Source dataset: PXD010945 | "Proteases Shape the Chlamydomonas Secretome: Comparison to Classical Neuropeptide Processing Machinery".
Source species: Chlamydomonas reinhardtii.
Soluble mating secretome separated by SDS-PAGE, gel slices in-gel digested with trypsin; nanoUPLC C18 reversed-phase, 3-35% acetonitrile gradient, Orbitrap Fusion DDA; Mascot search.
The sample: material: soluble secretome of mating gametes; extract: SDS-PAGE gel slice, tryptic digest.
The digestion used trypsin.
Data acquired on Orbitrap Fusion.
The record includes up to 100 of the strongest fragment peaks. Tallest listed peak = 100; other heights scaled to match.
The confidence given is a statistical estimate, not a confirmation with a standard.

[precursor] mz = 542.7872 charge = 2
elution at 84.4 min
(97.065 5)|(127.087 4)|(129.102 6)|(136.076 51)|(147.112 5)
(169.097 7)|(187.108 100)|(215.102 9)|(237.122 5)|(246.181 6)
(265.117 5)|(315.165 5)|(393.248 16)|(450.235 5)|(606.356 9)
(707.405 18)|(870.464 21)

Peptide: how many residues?
Number of residues: 9.

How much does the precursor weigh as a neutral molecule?
It is 1083.560 Da, since (m/z − 1.00728) × 2 gives that value.

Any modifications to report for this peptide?
The answer is no.

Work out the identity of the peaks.
129.102 y_1-H2O, 136.076 immonium Y, 147.112 y_1, 187.108 a_2, 215.102 b_2, 237.122 internal YT-CO, 246.181 y_2, 265.117 internal YT, 315.165 internal TNV, 393.248 y_3, 606.356 y_5, 707.405 y_6, 870.464 y_7

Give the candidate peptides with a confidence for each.
DVYTNVFVK (0.99)

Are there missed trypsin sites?
Missed cleavages: none.

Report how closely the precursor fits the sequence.
The m/z calculates to 542.7873, so the error is -0.2 ppm.

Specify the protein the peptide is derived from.
Polyadenylate-binding protein (CHLRE_01g039300v5, A0A2K3E7A5), residues 200 to 208.